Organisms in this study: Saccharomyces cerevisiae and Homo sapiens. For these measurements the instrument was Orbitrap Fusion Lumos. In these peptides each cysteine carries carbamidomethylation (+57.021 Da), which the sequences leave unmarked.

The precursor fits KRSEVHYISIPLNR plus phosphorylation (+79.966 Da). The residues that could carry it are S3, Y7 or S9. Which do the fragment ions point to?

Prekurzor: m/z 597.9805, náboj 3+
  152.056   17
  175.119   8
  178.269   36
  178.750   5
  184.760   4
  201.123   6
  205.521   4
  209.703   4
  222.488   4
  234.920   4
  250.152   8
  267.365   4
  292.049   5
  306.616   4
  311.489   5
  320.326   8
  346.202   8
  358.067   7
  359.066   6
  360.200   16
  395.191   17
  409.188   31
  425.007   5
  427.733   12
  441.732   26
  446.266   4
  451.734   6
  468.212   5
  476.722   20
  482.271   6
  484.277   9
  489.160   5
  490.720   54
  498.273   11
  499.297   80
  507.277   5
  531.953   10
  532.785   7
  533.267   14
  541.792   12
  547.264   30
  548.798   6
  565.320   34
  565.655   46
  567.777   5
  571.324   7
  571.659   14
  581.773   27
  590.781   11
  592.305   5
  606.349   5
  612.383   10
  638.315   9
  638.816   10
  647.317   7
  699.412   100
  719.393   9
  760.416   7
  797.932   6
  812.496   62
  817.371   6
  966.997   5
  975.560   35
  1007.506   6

Take b6^2 at 409.188, b6 at 817.371 and y8 at 975.560: this evidence fits S3 and not Y7. On the basis of b7^2 at 490.720, y6 at 699.412 and y7 at 812.496, the site that fits is S3, not S9. So it is S3: KRS[Phospho]EVHYISIPLNR.

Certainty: very high, 99%
Labelled peaks: 699.412 y6, 499.297 y4, 812.496 y7, 490.720 b7^2, 565.655 prec-H3PO4^3 isotope, 975.560 y8, 565.320 prec-H3PO4^3, 409.188 b6^2, 547.264 b8^2, 581.773 b9-H2O^2, 441.732 b7-H3PO4^2, 360.200 b6-H3PO4^2, 541.792 b9-H3PO4^2, 498.273 b8-H3PO4^2, 590.781 b9^2, 612.383 y5, 638.816 b10-H2O^2 isotope, 719.393 b6-H3PO4, 638.315 b10-H2O^2, 250.152 y4^2, 175.119 y1, 647.317 b10^2, 760.416 b13-H3PO4^2, 482.271 y4-NH3, 201.123 internal IS, 817.371 b6, 606.349 y10^2, 592.305 prec-NH3^3